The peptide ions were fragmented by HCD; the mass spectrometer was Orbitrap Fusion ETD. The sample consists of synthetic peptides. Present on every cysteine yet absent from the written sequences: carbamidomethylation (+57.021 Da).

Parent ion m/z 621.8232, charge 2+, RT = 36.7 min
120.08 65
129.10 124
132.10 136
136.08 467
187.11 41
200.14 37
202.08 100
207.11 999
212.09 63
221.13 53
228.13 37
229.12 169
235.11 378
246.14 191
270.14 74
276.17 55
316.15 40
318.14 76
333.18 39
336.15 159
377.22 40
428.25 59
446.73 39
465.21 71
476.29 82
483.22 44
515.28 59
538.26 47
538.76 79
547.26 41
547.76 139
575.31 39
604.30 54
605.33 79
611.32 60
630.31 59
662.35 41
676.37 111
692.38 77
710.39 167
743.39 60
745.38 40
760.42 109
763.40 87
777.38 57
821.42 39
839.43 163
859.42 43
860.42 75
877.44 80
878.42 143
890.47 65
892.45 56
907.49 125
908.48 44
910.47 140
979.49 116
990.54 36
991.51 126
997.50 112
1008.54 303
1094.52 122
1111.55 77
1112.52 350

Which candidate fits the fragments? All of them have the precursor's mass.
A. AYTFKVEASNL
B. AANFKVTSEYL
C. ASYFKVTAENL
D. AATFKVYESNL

It is A, AYTFKVEASNL. Looking at matched b and y ions, we get 15 for A, 3 for B, 5 for C and 6 for D.

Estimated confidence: 0.99
Annotation: 120.08 = F immonium, 132.10 = y1+, 136.08 = Y immonium, 202.08 = int. SN, 207.11 = a2+, 228.13 = y2-H2O+, 229.12 = y2-NH3+, 235.11 = b2+, 246.14 = y2+, 276.17 = int. FK, 316.15 = y3-NH3+, 318.14 = b3-H2O+, 333.18 = y3+, 336.15 = b3+, 377.22 = int. TFK, 428.25 = int. KVEA, 446.73 = b8-H2O++, 465.21 = b4-H2O+, 476.29 = int. TFKV, 483.22 = b4+, 547.26 = b10-H2O++, 547.76 = b10-NH3++, 611.32 = b5+, 692.38 = b6-H2O+, 710.39 = b6+, 743.39 = y7-NH3+, 760.42 = y7+, 821.42 = b7-H2O+, 839.43 = b7+, 890.47 = y8-NH3+, 892.45 = b8-H2O+, 907.49 = y8+, 908.48 = y8+ iso1, 910.47 = b8+, 979.49 = b9-H2O+, 991.51 = y9-NH3+, 997.50 = b9+, 1008.54 = y9+, 1094.52 = b10-NH3+, 1111.55 = b10+